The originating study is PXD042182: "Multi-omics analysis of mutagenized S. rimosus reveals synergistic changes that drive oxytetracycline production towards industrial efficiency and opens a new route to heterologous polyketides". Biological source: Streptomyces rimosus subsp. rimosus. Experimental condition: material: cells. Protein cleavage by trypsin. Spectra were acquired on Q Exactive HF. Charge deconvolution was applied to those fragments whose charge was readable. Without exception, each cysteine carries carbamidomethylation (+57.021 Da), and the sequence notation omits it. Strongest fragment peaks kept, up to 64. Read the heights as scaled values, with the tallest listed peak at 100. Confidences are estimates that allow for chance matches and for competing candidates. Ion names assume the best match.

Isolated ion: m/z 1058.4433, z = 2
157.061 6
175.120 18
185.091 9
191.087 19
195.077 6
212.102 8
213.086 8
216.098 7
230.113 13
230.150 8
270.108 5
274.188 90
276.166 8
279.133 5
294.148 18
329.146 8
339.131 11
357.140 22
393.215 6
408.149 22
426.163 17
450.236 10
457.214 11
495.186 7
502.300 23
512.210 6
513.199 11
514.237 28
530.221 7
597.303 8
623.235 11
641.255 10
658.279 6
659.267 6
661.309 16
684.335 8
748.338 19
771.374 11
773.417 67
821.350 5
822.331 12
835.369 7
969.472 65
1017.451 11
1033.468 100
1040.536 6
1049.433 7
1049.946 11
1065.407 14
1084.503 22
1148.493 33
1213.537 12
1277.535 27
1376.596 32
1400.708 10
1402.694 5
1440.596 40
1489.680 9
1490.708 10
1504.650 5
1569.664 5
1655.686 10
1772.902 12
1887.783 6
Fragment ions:
| m/z | ion |
|---|---|
| 212.102 | b2-18 |
| 213.086 | b2-17 |
| 216.098 | SQ internal |
| 230.113 | b2 |
| 230.150 | y2-64 |
| 270.108 | b3-17 |
| 294.148 | y2 |
| 357.140 | b4-17 |
| 393.215 | y3-64 |
| 450.236 | y4-64 |
| 457.214 | y3 |
| 514.237 | y4 |
| 530.221 | b6-18 |
| 597.303 | y5-64 |
| 658.279 | b7-18 |
| 659.267 | b7-17 |
| 661.309 | y5 |
| 684.335 | y6-64 |
| 748.338 | y6 |
| 821.350 | b8-18 |
| 822.331 | b8-17 |
| 835.369 | y7 |
| 969.472 | y9-64 |
| 1033.468 | y9 |
| 1049.433 | precursor-18^2 |
| 1049.946 | precursor-17^2 |
| 1065.407 | b10-18 |
| 1148.493 | y10 |
| 1213.537 | y11-64 |
| 1277.535 | y11 |
| 1376.596 | y12-64 |
| 1440.596 | y12 |
| 1655.686 | y14 |
Peptide matches:
1) QTGSSSQYEDPTSSFGYM(+15.99)K (near certain)
Elemental formula: C89H130N22O36S; Calculated mass: 2114.8739 Da; Share of listed intensity explained: 56%; Bonds covered: 12 of 18; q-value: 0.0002; Species: Streptomyces rimosus; Observed mass: 2114.872 Da